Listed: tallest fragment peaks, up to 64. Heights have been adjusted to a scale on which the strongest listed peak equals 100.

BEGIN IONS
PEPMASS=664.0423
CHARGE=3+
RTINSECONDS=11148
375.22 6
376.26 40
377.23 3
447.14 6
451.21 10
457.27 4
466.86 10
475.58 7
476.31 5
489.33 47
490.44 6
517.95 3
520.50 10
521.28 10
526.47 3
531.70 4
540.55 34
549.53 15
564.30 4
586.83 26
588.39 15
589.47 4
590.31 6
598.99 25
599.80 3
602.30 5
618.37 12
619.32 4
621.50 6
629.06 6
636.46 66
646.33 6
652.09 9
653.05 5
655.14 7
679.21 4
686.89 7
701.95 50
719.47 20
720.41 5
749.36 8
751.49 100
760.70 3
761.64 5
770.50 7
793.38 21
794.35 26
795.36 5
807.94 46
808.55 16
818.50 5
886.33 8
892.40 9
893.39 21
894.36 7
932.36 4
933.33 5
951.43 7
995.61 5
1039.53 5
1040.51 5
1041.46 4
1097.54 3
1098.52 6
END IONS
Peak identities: 751.49 is b12^2; 636.46 is b10^2; 701.95 is b11^2; 489.33 is y2; 807.94 is b13^2; 376.26 is y1; 586.83 is b9^2; 719.47 is y4; 588.39 is y3; 490.44 is y2+i; 818.50 is y5; 720.41 is y4+i; 457.27 is b7^2; 589.47 is y3+i; 377.23 is y1+i
Match: [+229.1629]-SIADPAEQMVMVIK[+229.1629] - 0.90
Formula: C82[13C]8H154N18[15N]2O25S2
Error: +0.3 ppm
Protein match: Transcription factor E2F1 (E2F1, Q01094)
Taxon: Homo sapiens

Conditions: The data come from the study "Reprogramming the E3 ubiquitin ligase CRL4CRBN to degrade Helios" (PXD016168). Sample source (organism): Homo sapiens. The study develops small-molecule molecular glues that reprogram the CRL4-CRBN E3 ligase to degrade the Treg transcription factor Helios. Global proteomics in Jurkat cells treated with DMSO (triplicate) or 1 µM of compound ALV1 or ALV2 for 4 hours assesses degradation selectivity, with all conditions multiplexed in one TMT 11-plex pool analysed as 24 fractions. Proteolytic enzyme: trypsin. The fragmentation method was CID, and the measurements were made on Orbitrap Fusion Lumos. The fragment scans are low resolution (about ±0.5 m/z).